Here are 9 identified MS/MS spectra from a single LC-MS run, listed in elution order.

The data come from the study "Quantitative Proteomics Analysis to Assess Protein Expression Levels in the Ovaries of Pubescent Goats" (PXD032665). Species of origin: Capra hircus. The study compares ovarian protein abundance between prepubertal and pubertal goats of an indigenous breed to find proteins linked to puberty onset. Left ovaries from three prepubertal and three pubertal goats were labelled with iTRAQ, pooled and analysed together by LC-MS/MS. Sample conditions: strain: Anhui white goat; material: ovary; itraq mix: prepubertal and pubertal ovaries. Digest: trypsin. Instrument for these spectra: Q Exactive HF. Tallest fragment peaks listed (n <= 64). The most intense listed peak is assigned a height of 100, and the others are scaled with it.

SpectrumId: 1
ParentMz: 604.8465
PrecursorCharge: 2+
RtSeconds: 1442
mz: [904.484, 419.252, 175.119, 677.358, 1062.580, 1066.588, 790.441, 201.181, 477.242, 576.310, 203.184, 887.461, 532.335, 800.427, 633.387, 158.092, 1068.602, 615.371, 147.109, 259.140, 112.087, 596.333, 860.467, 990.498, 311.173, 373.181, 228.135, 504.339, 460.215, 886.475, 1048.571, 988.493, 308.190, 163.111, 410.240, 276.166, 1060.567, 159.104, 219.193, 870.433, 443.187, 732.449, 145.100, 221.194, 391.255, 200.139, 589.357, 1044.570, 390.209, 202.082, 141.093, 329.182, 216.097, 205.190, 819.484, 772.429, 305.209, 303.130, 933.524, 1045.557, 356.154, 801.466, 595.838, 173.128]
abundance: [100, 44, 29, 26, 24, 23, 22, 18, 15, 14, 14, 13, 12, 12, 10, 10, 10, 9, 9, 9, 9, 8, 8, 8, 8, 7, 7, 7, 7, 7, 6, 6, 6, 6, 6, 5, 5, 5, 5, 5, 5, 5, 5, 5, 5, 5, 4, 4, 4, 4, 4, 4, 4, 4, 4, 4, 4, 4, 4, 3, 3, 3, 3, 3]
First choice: [+304.2054]-NLTVSNTR (prob. 0.99)
PTMs: an iTRAQ 8-plex tag on the N-terminus; Formula: C43[13C]7H89N16[15N]O17; Mass error: -3.6 ppm; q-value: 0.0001; Neutral mass: 1207.678 Da; Residues whose order the peaks leave open: none
Peak labels:
175.12	y1+
276.17	y2+
390.21	y3+
477.24	y4+
576.31	y5+
677.36	y6+
790.44	y7+
419.25	b1+
532.34	b2+
633.39	b3+
732.45	b4+
819.48	b5+
933.52	b6+
158.09	y1-NH3+
259.14	y2-NH3+
373.18	y3-NH3+
460.22	y4-NH3+
772.43	y7-H2O+
615.37	b3-H2O+
801.47	b5-H2O+
391.26	a1+
504.34	a2+
595.84	precursor-H2O++
596.33	precursor-NH3++
202.08	internal-SN
216.10	internal-NT
303.13	internal-SNT
112.09	immonium R-NH3

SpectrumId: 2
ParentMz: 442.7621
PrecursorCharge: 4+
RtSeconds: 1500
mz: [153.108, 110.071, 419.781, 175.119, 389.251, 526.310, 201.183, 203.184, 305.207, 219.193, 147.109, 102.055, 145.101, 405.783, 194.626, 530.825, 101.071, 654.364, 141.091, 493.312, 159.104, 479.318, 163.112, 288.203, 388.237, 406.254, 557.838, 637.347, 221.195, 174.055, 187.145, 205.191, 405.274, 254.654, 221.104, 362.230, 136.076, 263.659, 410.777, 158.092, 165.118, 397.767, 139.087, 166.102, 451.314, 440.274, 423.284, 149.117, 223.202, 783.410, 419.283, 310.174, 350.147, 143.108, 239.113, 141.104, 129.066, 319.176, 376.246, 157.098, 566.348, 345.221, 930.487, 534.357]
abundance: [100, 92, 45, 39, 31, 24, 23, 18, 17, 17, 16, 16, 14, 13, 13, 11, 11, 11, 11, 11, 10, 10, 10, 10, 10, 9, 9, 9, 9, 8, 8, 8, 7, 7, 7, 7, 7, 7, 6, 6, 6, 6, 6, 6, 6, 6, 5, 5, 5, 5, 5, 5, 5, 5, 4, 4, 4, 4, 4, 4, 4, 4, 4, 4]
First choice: [+304.2054]-TK[+304.2054]FEQHTIR (prob. 0.99)
PTMs: an iTRAQ 8-plex tag on the N-terminus and an iTRAQ 8-plex tag on K2; Formula: C65[13C]14H130N22[15N]2O21; Mass error: -3.4 ppm; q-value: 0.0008; From protein: Mitofusin 1 (MFN1, A0A452FI95); Neutral mass: 1767.019 Da; Residues whose order the peaks leave open: none
Peak labels:
175.12	y1+
288.20	y2+
389.25	y3+
526.31	y4+
263.66	y4++
654.36	y5+
783.41	y6+
930.49	y7+
406.25	b1+
419.78	b2++
493.31	b3++
557.84	b4++
158.09	y1-NH3+
254.65	y4-H2O++
637.35	y5-NH3+
319.18	y5-NH3++
410.78	b2-H2O++
221.10	internal-HT-H2O
239.11	internal-HT
101.07	immonium Q
102.06	immonium E
110.07	immonium H

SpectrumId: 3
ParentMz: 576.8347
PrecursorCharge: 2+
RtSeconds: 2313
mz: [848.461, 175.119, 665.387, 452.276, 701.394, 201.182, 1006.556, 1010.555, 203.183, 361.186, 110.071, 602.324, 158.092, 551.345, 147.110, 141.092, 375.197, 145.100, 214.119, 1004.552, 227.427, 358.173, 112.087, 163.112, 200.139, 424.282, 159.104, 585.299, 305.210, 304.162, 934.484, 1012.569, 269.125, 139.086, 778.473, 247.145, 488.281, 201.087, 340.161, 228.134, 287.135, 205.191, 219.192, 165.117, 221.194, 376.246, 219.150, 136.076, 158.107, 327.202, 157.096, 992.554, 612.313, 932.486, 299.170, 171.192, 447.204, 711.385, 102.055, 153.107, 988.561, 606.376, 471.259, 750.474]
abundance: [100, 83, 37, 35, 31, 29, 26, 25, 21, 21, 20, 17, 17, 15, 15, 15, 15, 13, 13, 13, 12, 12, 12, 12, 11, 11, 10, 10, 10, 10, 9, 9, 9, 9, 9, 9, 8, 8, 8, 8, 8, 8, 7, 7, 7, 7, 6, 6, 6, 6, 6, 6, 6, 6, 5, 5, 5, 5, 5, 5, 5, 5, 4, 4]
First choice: [+304.2054]-FVNIAER (prob. 0.99)
PTMs: an iTRAQ 8-plex tag on the N-terminus; Formula: C45[13C]7H85N14[15N]O14; Mass error: -5.0 ppm; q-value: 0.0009; Neutral mass: 1151.655 Da; Residues whose order the peaks leave open: none
Peak labels:
175.12	y1+
304.16	y2+
375.20	y3+
488.28	y4+
602.32	y5+
701.39	y6+
452.28	b1+
551.35	b2+
665.39	b3+
778.47	b4+
158.09	y1-NH3+
287.14	y2-NH3+
358.17	y3-NH3+
471.26	y4-NH3+
585.30	y5-NH3+
424.28	a1+
750.47	a4+
299.17	internal-NIA
327.20	internal-VNI
102.06	immonium E
112.09	immonium R-NH3
305.21	whole tag

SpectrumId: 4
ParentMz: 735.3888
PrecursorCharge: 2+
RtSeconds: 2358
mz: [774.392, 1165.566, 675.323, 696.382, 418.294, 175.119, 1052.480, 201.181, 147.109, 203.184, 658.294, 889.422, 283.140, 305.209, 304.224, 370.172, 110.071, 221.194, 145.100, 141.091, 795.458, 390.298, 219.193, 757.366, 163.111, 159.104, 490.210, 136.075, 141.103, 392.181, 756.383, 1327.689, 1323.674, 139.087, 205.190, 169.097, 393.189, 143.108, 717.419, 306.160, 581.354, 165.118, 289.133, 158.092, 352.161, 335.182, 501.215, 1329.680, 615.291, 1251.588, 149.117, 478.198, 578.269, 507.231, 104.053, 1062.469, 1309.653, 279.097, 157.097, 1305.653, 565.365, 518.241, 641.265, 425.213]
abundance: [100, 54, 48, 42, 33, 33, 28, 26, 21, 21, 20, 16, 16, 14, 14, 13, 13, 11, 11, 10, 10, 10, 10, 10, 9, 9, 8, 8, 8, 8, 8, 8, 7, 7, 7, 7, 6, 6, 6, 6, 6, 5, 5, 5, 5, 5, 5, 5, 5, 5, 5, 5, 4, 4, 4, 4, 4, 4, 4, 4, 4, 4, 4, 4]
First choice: [+304.2054]-LYDVPANSMR (prob. 0.99)
PTMs: an iTRAQ 8-plex tag on the N-terminus; Formula: C57[13C]7H104N17[15N]O19S; Mass error: -1.4 ppm; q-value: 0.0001; From protein: Mitotic checkpoint protein BUB3 (BUB3, A0A8C2SJY5); Neutral mass: 1468.763 Da; Residues whose order the peaks leave open: none
Peak labels:
175.12	y1+
306.16	y2+
393.19	y3+
507.23	y4+
578.27	y5+
675.32	y6+
774.39	y7+
889.42	y8+
1052.48	y9+
418.29	b1+
581.35	b2+
696.38	b3+
795.46	b4+
158.09	y1-NH3+
289.13	y2-NH3+
490.21	y4-NH3+
658.29	y6-NH3+
756.38	y7-H2O+
757.37	y7-NH3+
518.24	y9-NH3++
390.30	a1+
141.10	internal-PA-CO
169.10	internal-PA
279.10	internal-YD
283.14	internal-PAN
370.17	internal-PANS
501.22	internal-PANSM
104.05	immonium M
136.08	immonium Y
305.21	whole tag

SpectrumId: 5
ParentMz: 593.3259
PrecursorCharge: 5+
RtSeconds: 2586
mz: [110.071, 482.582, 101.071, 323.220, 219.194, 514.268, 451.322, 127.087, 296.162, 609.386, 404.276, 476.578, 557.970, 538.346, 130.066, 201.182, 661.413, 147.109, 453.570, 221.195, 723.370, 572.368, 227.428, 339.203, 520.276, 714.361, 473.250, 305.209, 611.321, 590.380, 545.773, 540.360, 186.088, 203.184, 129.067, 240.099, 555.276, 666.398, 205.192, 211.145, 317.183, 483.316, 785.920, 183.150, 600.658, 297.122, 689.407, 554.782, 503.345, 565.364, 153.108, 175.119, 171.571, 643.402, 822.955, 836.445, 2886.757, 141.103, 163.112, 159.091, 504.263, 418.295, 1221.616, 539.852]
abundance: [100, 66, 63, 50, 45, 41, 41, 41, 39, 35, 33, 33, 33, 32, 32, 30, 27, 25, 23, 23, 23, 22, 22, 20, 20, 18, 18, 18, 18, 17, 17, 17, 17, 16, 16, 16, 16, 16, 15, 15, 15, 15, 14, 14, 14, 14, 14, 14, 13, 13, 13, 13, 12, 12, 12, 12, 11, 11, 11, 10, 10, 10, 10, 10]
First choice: [+304.2054]-RGDTSGETLHSLIQQGQQIASK[+304.2054] (prob. 0.99)
PTMs: an iTRAQ 8-plex tag on the N-terminus and an iTRAQ 8-plex tag on K22; Formula: C111[13C]14H212N38[15N]2O42; Mass error: -5.5 ppm; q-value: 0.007; Neutral mass: 2961.593 Da; Residues whose order the peaks leave open: R1-D3, T4-E7, Q15-I19
Peak labels:
451.32	y1+
538.35	y2+
609.39	y3+
317.18	b3++
504.26	b7++
554.78	b8++
1221.62	b9+
611.32	b9++
453.57	b10+++
723.37	b11++
482.58	b11+++
520.28	b12+++
836.45	b13++
557.97	b13+++
600.66	b14+++
545.77	b8-H2O++
714.36	b11-H2O++
101.07	immonium Q
110.07	immonium H

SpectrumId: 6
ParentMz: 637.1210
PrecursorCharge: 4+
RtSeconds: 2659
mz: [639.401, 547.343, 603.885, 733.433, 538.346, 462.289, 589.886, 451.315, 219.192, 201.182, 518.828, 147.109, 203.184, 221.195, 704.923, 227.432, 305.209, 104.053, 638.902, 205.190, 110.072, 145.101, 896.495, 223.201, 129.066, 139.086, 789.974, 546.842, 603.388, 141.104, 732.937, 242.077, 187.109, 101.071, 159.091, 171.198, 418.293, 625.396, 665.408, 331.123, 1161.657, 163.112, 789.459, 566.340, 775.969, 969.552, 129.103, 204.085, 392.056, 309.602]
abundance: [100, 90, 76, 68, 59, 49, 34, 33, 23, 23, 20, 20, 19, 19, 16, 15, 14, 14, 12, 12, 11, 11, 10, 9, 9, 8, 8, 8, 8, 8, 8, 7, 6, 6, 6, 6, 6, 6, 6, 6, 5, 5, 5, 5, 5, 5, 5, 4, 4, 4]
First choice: [+304.2054]-K[+304.2054]ADIGIAMGIAGSDVSK[+304.2054] (prob. 0.99)
PTMs: an iTRAQ 8-plex tag on the N-terminus, an iTRAQ 8-plex tag on K1 and an iTRAQ 8-plex tag on K17; Formula: C90[13C]21H193N28[15N]3O33S; Mass error: -6.5 ppm; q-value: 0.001; Neutral mass: 2544.455 Da; Residues whose order the peaks leave open: K1-D3, G12-V15
Peak labels:
451.32	y1+
538.35	y2+
896.50	y6+
462.29	b3++
518.83	b4++
547.34	b5++
603.89	b6++
639.40	b7++
704.92	b8++
733.43	b9++
789.97	b10++
101.07	internal-AG-CO
129.07	internal-AG
331.12	internal-AGSD
104.05	immonium M
305.21	whole tag

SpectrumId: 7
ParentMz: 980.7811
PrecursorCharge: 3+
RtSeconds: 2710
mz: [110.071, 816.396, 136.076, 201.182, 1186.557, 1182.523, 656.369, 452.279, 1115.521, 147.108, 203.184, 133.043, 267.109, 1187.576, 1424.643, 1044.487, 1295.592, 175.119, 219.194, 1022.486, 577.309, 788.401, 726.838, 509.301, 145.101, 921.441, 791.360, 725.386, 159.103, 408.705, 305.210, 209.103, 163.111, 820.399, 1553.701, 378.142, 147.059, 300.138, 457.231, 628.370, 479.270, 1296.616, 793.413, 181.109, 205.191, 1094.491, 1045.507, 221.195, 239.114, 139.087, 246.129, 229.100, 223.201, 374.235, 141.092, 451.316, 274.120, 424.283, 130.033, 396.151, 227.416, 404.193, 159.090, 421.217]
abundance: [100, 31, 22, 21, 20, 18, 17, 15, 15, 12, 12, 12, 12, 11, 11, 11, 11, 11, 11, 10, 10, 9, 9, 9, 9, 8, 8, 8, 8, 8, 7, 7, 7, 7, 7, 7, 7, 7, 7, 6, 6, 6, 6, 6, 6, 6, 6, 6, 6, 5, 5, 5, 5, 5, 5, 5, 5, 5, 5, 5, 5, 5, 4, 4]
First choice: [+304.2054]-FGFC[+57.0215]PMAAHEEIC[+57.0215]TTNEGVM[+15.9949]YR (prob. 0.90)
PTMs: an iTRAQ 8-plex tag on the N-terminus, carbamidomethylation on C4, carbamidomethylation on C13 and oxidation on M20; Formula: C119[13C]7H190N33[15N]O39S4; Mass error: +6.7 ppm; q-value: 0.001; From protein: Fibronectin (FN1, A0A8C2PDG4); Neutral mass: 2939.321 Da; Residues whose order the peaks leave open: P5-M6, H9-E10, I12-Y21
Peak labels:
175.12	y1+
452.28	b1+
509.30	b2+
656.37	b3+
816.40	b4+
1044.49	b6+
1115.52	b7+
1186.56	b8+
726.84	b10++
791.36	b11++
421.22	y3-CH4SO+
577.31	y5-CH4SO+
921.44	y8-CH4SO+
1022.49	y9-CH4SO+
1182.52	y10-CH4SO+
1295.59	y11-CH4SO+
1424.64	y12-CH4SO+
424.28	a1+
628.37	a3+
788.40	a4+
181.11	internal-AH-CO
209.10	internal-AH
229.10	internal-PM
239.11	internal-HE-CO
267.11	internal-HE
274.12	internal-IC[+57.0215]
300.14	internal-PMA
378.14	internal-HEE-H2O
396.15	internal-HEE
110.07	immonium H
133.04	immonium C(cam)
136.08	immonium Y
305.21	whole tag

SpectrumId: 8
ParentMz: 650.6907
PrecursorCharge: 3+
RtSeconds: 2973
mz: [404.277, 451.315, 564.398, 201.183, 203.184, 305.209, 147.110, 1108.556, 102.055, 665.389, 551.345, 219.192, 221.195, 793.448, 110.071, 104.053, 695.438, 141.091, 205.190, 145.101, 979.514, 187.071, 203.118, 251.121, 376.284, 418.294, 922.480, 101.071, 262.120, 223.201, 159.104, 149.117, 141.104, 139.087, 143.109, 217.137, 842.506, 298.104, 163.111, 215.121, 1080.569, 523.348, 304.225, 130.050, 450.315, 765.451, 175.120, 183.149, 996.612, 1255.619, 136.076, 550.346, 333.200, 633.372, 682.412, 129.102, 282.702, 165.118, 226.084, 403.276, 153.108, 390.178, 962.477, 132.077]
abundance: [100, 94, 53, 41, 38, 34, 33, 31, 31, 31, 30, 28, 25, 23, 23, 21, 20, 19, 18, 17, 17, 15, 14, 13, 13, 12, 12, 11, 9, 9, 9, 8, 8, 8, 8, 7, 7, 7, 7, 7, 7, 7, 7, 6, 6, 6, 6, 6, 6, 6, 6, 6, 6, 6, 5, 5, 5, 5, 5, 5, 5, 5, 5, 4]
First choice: [+304.2054]-VFNQEGEFMLK[+304.2054] (prob. 0.99)
PTMs: an iTRAQ 8-plex tag on the N-terminus and an iTRAQ 8-plex tag on K11; Formula: C75[13C]14H140N20[15N]2O24S; Mass error: -2.0 ppm; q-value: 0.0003; From protein: Tripartite motif-containing protein 2 (TRIM2, A0A452FDC4); Neutral mass: 1949.050 Da; Residues whose order the peaks leave open: none
Peak labels:
451.32	y1+
564.40	y2+
282.70	y2++
695.44	y3+
842.51	y4+
404.28	b1+
551.35	b2+
665.39	b3+
793.45	b4+
922.48	b5+
979.51	b6+
1108.56	b7+
1255.62	b8+
962.48	b6-NH3+
376.28	a1+
523.35	a2+
765.45	a4+
187.07	internal-EG
101.07	immonium Q
102.06	immonium E
104.05	immonium M
305.21	whole tag

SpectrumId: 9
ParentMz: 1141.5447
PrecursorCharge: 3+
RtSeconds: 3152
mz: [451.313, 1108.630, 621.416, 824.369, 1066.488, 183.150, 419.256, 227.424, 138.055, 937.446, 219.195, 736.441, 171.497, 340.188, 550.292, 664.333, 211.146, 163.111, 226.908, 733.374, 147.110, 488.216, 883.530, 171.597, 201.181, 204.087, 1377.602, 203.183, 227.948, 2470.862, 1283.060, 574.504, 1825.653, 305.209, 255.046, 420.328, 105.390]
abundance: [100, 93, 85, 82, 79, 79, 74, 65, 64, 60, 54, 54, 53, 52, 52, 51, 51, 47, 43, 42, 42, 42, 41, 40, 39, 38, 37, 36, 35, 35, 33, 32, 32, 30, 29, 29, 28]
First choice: [+304.2054]-NMNC[+57.0215]IEM[+15.9949]GGNPLENSGFEPGAFDGLK[+304.2054] (prob. 0.90)
PTMs: an iTRAQ 8-plex tag on the N-terminus, carbamidomethylation on C4, oxidation on M7 and an iTRAQ 8-plex tag on K26; Formula: C132[13C]14H228N38[15N]2O48S3; Mass error: -2.3 ppm; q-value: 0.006; From protein: Biglycan (BGN, A0A452DTM3); Neutral mass: 3421.612 Da; Residues whose order the peaks leave open: M7-E18, P19-A21, G24-L25
Peak labels:
451.31	y1+
621.42	y3+
736.44	y4+
883.53	y5+
1108.63	y8+
419.26	b1+
550.29	b2+
664.33	b3+
824.37	b4+
937.45	b5+
1066.49	b6+
1377.60	b10-CH4SO+
305.21	whole tag